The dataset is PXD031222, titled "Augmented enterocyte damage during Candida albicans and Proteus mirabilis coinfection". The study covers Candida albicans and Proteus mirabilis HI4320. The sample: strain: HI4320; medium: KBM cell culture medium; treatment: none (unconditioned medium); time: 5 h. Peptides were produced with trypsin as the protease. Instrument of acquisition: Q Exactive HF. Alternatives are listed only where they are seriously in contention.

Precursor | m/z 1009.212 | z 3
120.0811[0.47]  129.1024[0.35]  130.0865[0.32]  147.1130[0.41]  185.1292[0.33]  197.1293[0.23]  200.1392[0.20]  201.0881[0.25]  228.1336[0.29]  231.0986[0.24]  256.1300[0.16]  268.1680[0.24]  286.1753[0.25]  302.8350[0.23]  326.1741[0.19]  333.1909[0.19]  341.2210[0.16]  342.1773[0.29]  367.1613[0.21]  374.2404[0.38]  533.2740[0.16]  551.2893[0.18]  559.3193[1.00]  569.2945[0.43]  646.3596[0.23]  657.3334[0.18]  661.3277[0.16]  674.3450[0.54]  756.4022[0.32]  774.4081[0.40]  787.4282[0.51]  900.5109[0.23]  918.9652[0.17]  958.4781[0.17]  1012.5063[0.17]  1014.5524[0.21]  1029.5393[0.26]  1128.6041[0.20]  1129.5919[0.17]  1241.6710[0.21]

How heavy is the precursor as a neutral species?
3024.614 Da, the result of (m/z minus 1.00728) times 3.

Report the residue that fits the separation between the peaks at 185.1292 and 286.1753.
Peak-to-peak difference 101.0461; matches threonine (T), residue mass 101.0477.

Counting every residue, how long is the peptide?
It contains 29 residues.

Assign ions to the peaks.
y1: 147.1130
y3: 374.2404
y5: 559.3193
y6: 674.3450
y7: 787.4282
y8: 900.5109
y9: 1014.5524
y10: 1128.6041
y11: 1241.6710
b2: 185.1292
b3: 286.1753
b7: 646.3596
b8: 774.4081
b11: 1029.5393
y1-H2O: 129.1024
y1-NH3: 130.0865
b3-H2O: 268.1680
b8-H2O: 756.4022
b11-NH3: 1012.5063
internal VQ-CO: 200.1392
internal AE: 201.0881
internal VQ: 228.1336
internal TE: 231.0986
internal PSA: 256.1300
internal LNN: 342.1773
internal PSALAE: 569.2945
imm F: 120.0811

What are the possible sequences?
IATFGGVQPSALAELTEVLNNLLDGQNLK - 99%

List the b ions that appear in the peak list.
b2, b3, b7, b8 and b11.

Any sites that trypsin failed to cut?
None were missed.